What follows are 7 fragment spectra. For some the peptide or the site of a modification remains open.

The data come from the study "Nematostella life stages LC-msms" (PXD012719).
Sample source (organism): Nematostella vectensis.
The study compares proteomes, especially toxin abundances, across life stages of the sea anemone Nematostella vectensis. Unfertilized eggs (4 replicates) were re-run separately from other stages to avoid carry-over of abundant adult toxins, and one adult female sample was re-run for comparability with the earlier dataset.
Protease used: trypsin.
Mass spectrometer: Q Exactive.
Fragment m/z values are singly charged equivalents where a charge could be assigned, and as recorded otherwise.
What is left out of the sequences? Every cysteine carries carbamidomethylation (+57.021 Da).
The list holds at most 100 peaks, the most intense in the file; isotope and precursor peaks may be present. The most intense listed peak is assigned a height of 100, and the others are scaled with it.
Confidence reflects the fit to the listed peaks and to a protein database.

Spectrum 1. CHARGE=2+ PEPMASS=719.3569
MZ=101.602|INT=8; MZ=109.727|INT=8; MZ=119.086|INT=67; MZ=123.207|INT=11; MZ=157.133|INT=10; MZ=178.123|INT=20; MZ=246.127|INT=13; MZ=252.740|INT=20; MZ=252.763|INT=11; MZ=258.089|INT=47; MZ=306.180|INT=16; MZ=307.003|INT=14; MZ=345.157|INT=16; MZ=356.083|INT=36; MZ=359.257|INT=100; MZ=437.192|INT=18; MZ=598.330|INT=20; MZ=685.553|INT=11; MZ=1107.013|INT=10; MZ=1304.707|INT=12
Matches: no reliable match

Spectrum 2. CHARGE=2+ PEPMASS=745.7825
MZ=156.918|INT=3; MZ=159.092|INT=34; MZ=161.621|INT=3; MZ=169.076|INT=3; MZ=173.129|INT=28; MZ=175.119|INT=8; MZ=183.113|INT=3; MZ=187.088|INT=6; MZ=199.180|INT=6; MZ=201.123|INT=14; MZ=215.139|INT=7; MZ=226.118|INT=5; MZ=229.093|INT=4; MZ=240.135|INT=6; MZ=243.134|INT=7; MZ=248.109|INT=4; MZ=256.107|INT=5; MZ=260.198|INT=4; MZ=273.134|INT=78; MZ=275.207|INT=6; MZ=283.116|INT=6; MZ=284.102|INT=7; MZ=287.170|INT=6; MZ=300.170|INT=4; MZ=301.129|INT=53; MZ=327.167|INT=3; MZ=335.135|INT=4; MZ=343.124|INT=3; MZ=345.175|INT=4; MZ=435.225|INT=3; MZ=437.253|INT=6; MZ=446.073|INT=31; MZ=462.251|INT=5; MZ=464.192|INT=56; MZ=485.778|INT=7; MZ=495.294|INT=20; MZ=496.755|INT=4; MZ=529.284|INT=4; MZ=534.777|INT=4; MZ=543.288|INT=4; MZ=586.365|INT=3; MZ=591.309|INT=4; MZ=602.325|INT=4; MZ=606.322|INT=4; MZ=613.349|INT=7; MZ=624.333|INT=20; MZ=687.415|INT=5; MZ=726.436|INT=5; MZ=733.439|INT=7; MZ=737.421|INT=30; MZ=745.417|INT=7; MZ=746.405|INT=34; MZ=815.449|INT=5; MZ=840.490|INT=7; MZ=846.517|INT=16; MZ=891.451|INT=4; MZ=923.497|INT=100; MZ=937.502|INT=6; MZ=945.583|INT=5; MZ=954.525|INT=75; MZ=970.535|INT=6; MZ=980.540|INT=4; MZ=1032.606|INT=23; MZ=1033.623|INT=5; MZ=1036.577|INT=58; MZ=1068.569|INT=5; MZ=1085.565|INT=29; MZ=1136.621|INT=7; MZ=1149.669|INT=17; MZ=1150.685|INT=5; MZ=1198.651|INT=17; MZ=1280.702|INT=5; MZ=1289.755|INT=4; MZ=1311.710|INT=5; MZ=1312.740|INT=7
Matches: unassigned

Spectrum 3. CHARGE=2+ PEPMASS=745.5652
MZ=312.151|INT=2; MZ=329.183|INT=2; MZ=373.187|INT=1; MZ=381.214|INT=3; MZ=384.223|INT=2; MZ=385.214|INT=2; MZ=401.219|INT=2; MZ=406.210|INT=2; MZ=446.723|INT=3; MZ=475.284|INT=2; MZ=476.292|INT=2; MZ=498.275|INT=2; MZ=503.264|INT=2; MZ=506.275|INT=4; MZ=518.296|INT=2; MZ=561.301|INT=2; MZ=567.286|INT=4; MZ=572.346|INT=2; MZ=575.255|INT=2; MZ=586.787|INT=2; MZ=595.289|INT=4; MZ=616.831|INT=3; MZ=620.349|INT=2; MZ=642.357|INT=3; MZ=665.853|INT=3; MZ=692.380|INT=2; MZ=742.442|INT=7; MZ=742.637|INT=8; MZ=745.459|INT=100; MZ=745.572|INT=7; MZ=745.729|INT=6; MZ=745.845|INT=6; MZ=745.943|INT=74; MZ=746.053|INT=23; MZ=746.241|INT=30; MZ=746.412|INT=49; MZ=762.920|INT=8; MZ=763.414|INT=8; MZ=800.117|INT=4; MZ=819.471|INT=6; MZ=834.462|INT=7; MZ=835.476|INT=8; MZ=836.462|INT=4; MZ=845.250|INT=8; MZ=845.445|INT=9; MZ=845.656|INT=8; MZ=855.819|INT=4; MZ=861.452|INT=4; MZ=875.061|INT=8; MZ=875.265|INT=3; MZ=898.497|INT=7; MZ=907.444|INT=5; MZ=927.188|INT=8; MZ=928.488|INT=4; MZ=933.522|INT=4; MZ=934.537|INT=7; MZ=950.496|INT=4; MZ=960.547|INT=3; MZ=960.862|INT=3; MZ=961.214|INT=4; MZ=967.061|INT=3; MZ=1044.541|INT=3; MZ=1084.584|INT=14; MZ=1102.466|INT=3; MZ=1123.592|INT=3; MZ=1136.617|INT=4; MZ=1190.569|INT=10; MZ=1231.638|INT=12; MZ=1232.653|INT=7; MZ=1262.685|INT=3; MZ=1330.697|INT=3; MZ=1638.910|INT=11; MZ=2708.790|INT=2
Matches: none found

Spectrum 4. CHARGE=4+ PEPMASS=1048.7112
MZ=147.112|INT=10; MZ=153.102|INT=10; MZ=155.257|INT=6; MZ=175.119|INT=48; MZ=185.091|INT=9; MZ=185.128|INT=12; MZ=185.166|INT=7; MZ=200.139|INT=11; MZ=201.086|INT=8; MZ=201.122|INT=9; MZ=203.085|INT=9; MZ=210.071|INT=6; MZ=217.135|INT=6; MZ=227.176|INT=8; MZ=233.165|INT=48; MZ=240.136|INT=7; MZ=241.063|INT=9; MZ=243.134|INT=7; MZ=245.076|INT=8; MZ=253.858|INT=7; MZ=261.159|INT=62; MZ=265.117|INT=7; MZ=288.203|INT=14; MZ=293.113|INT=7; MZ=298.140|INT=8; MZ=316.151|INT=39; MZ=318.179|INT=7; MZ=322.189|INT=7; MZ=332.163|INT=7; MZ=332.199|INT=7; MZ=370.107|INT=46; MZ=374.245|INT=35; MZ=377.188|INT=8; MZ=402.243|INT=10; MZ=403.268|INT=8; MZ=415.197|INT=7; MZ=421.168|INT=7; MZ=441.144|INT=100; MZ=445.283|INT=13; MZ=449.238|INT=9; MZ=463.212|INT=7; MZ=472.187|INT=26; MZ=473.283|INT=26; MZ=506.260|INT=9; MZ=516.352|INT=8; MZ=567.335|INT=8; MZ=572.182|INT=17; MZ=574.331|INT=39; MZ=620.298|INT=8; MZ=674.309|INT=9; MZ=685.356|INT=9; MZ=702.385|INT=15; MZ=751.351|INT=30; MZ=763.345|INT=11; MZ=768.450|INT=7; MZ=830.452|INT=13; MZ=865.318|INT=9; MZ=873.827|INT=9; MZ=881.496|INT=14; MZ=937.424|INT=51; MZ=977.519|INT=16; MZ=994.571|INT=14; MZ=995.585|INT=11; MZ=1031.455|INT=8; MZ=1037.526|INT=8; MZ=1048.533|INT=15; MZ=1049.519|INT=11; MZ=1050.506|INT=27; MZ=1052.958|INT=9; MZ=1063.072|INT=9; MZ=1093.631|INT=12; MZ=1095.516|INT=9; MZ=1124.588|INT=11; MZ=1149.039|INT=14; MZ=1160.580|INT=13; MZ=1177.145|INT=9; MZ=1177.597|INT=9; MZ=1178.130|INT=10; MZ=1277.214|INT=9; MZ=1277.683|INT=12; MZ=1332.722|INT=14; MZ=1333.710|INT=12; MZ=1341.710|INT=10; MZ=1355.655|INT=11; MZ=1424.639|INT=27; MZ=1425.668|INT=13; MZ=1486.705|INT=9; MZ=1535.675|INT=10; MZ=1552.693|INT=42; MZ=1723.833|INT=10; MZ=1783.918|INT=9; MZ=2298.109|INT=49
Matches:
#1 AEDNTRDDGPPEYEDSIAIPMGGEFMDDFFQQTANIR [good, 90%]
Molecular formula: C179H263N47O66S2; Share of listed intensity explained: 18%
Fragment matches: 175.119 y1+, 288.203 y2+, 402.243 y3+, 473.283 y4+, 574.331 y5+, 702.385 y6+, 830.452 y7+, 977.519 y8+, 1124.588 y9+, 620.298 y10++, 201.086 b2+, 685.356 y6-NH3+, 1552.693 y27-NH3++

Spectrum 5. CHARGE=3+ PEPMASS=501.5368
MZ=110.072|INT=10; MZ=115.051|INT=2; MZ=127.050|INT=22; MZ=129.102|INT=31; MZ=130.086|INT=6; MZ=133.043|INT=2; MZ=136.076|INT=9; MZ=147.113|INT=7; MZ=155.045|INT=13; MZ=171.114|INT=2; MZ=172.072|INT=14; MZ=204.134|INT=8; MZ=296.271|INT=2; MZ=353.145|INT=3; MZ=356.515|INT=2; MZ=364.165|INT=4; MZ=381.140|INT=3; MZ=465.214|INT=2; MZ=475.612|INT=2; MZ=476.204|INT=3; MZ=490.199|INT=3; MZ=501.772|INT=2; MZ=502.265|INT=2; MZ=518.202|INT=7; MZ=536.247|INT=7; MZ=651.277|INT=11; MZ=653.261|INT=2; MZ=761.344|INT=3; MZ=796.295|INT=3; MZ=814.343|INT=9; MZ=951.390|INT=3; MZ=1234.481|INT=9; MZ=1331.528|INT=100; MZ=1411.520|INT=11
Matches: no confident match

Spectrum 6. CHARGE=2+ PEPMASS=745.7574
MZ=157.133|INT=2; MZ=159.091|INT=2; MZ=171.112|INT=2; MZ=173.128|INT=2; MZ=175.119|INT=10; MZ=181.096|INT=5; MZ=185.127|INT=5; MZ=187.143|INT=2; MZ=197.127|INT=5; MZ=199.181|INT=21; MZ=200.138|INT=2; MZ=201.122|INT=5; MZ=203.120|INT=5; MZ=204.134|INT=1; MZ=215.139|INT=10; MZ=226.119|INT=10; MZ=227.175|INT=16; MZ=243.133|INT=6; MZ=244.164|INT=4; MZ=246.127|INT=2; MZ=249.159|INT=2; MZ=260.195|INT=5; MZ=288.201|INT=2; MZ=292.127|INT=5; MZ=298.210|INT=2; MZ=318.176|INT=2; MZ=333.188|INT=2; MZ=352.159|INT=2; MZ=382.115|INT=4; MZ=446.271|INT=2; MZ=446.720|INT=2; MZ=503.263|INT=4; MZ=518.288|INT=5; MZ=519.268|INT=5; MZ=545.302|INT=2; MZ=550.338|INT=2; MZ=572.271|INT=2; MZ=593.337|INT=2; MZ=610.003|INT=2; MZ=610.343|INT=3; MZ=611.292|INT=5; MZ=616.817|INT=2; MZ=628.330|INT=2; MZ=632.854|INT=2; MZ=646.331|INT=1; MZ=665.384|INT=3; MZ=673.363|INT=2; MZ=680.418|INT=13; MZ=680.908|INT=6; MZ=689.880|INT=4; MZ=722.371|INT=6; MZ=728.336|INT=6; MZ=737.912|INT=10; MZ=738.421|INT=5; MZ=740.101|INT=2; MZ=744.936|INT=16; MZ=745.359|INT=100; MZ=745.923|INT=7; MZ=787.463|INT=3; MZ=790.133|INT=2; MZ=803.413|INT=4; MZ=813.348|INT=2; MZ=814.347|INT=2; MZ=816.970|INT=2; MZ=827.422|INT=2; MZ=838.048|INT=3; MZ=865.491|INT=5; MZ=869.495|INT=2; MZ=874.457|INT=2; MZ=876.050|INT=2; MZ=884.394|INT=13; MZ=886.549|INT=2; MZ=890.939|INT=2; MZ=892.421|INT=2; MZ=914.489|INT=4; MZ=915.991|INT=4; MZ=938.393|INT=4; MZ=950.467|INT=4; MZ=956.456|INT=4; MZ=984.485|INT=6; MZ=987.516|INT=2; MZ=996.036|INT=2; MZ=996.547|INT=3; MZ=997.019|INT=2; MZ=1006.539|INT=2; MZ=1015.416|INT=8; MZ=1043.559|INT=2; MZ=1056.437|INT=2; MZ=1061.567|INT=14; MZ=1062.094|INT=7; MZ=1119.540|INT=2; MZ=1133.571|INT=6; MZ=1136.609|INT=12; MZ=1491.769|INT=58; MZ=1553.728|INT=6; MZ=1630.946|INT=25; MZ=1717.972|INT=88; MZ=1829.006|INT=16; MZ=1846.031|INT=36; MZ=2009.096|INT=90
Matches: unknown

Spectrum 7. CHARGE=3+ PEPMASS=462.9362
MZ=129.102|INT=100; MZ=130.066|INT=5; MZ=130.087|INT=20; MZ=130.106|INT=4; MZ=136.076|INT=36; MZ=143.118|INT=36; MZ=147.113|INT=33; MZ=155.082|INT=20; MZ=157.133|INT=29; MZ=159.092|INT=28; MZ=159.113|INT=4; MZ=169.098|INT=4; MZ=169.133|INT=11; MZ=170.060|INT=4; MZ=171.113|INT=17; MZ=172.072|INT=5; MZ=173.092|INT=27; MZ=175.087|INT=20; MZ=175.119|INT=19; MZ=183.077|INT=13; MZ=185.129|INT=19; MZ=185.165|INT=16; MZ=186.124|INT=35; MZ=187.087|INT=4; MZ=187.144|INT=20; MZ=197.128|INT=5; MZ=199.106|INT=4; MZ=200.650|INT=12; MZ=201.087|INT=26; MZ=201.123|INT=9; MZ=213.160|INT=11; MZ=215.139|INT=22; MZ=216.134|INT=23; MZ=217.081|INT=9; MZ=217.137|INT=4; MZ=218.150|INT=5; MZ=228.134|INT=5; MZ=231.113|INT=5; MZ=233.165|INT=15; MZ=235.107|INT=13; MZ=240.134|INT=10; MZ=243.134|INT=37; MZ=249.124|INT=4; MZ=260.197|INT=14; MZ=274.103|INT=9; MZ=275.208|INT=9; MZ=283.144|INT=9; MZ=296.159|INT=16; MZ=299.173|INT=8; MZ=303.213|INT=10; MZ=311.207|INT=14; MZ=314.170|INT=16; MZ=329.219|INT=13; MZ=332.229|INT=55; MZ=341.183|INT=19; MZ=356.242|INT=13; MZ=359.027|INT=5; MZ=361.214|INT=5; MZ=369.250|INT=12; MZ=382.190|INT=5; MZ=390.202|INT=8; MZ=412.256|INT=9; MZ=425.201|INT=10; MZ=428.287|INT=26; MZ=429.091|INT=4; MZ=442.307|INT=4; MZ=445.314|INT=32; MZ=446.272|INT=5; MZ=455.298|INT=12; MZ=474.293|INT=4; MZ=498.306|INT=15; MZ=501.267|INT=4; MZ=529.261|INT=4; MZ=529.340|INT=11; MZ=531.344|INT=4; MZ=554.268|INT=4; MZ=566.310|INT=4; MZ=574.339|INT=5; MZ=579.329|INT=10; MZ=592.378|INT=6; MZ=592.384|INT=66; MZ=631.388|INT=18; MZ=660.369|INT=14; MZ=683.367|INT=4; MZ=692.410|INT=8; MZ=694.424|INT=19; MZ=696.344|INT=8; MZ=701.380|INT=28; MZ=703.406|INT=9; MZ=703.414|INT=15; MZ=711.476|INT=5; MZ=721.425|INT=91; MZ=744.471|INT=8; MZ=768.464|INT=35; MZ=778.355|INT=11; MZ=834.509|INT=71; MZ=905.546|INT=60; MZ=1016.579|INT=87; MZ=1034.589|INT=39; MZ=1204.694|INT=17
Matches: no reliable match